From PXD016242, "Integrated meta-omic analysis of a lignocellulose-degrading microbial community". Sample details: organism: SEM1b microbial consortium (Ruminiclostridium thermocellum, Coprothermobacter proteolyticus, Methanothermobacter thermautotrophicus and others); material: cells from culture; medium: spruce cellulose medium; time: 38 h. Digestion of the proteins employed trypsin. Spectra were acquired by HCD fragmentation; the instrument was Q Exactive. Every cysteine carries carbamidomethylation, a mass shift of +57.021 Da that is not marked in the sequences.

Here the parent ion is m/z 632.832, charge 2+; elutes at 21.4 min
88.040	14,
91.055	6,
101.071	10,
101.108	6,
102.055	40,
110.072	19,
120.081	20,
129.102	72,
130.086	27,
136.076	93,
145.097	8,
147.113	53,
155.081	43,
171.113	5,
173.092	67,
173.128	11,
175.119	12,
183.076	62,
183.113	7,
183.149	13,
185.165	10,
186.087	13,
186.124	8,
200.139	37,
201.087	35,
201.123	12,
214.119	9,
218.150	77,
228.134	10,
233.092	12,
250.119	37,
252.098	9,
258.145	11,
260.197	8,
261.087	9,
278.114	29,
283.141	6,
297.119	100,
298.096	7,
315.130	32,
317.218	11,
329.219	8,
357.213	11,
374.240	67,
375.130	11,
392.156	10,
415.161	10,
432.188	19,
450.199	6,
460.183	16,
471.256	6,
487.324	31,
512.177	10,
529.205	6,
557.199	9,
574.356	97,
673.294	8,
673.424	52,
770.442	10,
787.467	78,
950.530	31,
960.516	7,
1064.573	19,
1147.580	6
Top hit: EANYNVSIGVAK 0.99
PTMs: none
Formula: C55H89N15O19
Calculated monoisotopic mass: 1263.6459 Da
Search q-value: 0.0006
Protein: D-3-phosphoglycerate dehydrogenase (serA, L7VNB8)
Position in protein: 295-306
Organism: Thermoclostridium stercorarium
Neutral mass: 1263.649 Da
Fragment annotation:
147.113 → y1
218.150 → y2
317.218 → y3
374.240 → y4
487.324 → y5
574.356 → y6
673.424 → y7
787.467 → y8
950.530 → y9
1064.573 → y10
201.087 → b2
315.130 → b3
129.102 → y1-H2O
130.086 → y1-NH3
200.139 → y2-H2O
201.123 → y2-NH3
357.213 → y4-NH3
770.442 → y8-NH3
183.076 → b2-H2O
297.119 → b3-H2O
460.183 → b4-H2O
673.294 → b6-H2O
102.055 → a1
173.092 → a2
171.113 → IG internal
186.087 → AN internal
186.124 → NV-CO internal
214.119 → NV internal
228.134 → GVA internal
250.119 → NY-CO internal
258.145 → SIG internal
278.114 → NY internal
392.156 → NYN internal
101.108 → imm(K)
136.076 → imm(Y)